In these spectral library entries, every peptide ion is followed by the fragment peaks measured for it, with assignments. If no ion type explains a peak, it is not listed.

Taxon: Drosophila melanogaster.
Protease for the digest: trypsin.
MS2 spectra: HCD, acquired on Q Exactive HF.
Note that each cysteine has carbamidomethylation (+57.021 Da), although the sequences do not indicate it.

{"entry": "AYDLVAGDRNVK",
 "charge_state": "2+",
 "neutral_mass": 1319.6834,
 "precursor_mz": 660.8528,
 "mz": [129.102, 130.087, 136.076, 147.113, 185.166, 201.125, 207.114, 213.160, 229.117, 235.109, 279.098, 328.187, 350.136, 392.180, 399.226, 429.747, 435.227, 463.220, 486.287, 516.324, 543.798, 625.333, 670.370, 688.376, 741.399, 742.392, 759.413, 858.480, 971.574, 1086.594],
 "y": [44, 103, 251, 117, 25, 72, 480, 35, 52, 207, 85, 53, 999, 21, 93, 28, 147, 169, 86, 138, 44, 31, 31, 323, 53, 86, 879, 495, 153, 169],
 "annotation": ["y1-H2O", "y1-NH3", "Imm-Y", "y1", "LV-CO internal", "DL-CO internal", "a2", "LV internal", "DL internal", "b2", "YD internal", "DLV internal", "b3", "YDL internal", "DLVA internal", "y8 2+", "a4", "b4", "y9 2+", "y4", "y10 2+", "y11 2+", "y6-H2O", "y6", "y7-H2O", "y7-NH3", "y7", "y8", "y9", "y10"]}
Estimated confidence: 0.99

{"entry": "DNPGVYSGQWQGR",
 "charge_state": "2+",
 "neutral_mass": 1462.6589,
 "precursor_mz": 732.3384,
 "mz": [101.071, 127.086, 136.076, 155.082, 159.091, 175.119, 213.051, 230.077, 232.140, 254.150, 310.103, 327.133, 360.199, 366.139, 367.125, 384.153, 417.212, 455.223, 466.191, 483.217, 504.247, 529.255, 546.275, 608.795, 609.296, 617.802, 674.334, 818.390, 963.440, 981.455, 1137.543, 1234.594],
 "y": [15, 24, 65, 321, 31, 87, 16, 150, 89, 270, 64, 16, 74, 24, 195, 170, 32, 20, 61, 33, 19, 21, 106, 24, 33, 342, 20, 477, 30, 999, 229, 90],
 "annotation": ["Imm-Q", "PG-CO internal", "Imm-Y", "PG internal", "Imm-W", "y1", "b2-NH3", "b2", "y2", "PGV internal", "b3-NH3", "b3", "y3", "b4-H2O", "b4-NH3", "b4", "PGVY internal", "a5", "b5-NH3", "b5", "PGVYS internal", "y4-NH3", "y4", "y11-H2O 2+", "y11-H2O 2+ isotope", "y11 2+", "y5", "y7", "y8-H2O", "y8", "y10", "y11"]}
Estimated confidence: 0.99

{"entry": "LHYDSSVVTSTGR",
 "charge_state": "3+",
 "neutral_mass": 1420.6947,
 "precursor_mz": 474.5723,
 "mz": [110.072, 136.076, 158.091, 175.119, 223.155, 232.141, 251.151, 333.185, 414.212, 420.220, 521.268, 602.329, 620.344, 685.299, 784.365, 802.372],
 "y": [389, 153, 139, 438, 79, 63, 355, 145, 71, 470, 999, 45, 361, 216, 207, 68],
 "annotation": ["Imm-H", "Imm-Y", "y1-NH3", "y1", "a2", "y2", "b2", "y3", "b3", "y4", "y5", "y6-H2O", "y6", "b6-H2O", "b7-H2O", "b7"]}
Estimated confidence: 0.99

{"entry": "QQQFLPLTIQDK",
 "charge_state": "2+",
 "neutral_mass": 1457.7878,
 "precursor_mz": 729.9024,
 "mz": [101.071, 120.081, 129.103, 130.087, 147.113, 187.144, 197.130, 211.144, 215.139, 239.114, 240.098, 248.141, 257.124, 262.141, 276.134, 294.181, 312.192, 357.177, 367.173, 368.157, 372.189, 373.171, 385.180, 389.221, 390.197, 407.736, 425.277, 503.285, 514.241, 515.226, 553.336, 604.330, 627.328, 717.417, 720.897, 724.374, 796.464, 797.434, 814.468, 927.552, 938.508, 1074.610, 1184.654, 1185.656, 1202.672],
 "y": [152, 35, 81, 37, 93, 20, 59, 28, 34, 207, 252, 54, 155, 122, 19, 115, 99, 23, 91, 791, 132, 117, 65, 30, 136, 32, 64, 148, 110, 221, 79, 185, 129, 37, 257, 62, 29, 28, 999, 212, 34, 127, 19, 86, 74],
 "annotation": ["a1", "Imm-F", "y1-H2O", "y1-NH3", "y1", "LT-CO internal", "LT-H2O internal", "LP internal", "LT internal", "b2-H2O", "b2-NH3", "QF-CO internal", "b2", "y2", "QF internal", "PLT-H2O internal", "PLT internal", "IQD internal", "b3-H2O", "b3-NH3", "y3-H2O", "y3-NH3", "b3", "QFL internal", "y3", "y7 2+", "LPLT internal", "y4", "b4-H2O", "b4-NH3", "PLTIQ internal", "y5", "b5-H2O", "y6", "parent-H2O 2+", "b6-H2O", "y7-H2O", "y7-NH3", "y7", "y8", "b8-H2O", "y9", "y10-H2O", "y10-NH3", "y10"]}
Estimated confidence: 0.99

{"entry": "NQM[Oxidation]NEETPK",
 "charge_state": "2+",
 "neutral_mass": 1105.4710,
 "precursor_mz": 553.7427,
 "mz": [84.045, 84.082, 87.056, 129.103, 130.087, 147.113, 226.083, 226.155, 243.109, 244.166, 345.214, 474.259, 717.342, 800.379, 864.378],
 "y": [143, 267, 414, 467, 226, 467, 340, 140, 400, 999, 248, 107, 320, 248, 143],
 "annotation": ["Imm-E-H2O", "Imm-K-NH3", "a1", "y1-H2O", "y1-NH3", "y1", "b2-NH3", "y2-H2O", "b2", "y2", "y3", "y4", "y6", "y7-CH4SO", "y7"]}
Estimated confidence: 0.99

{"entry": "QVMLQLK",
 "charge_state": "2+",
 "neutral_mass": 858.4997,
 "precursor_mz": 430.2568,
 "mz": [72.081, 84.045, 84.081, 86.097, 101.071, 104.053, 129.102, 130.086, 147.113, 200.140, 210.124, 211.107, 228.135, 242.186, 260.197, 341.162, 342.148, 370.245, 371.228, 373.191, 388.255, 421.252, 454.247, 501.339, 582.306, 632.382],
 "y": [128, 281, 170, 999, 268, 385, 230, 157, 256, 189, 85, 28, 29, 32, 203, 35, 79, 121, 121, 153, 110, 391, 30, 260, 80, 192],
 "annotation": ["Imm-V", "Imm-Q-NH3", "Imm-K-NH3", "Imm-L/I", "a1", "Imm-M", "y1-H2O", "y1-NH3", "y1", "a2", "b2-H2O", "b2-NH3", "b2", "y2-H2O", "y2", "b3-H2O", "b3-NH3", "y3-H2O", "y3-NH3", "MLQ internal", "y3", "parent-H2O 2+", "b4-H2O", "y4", "b5-H2O", "y5"]}
Estimated confidence: 0.99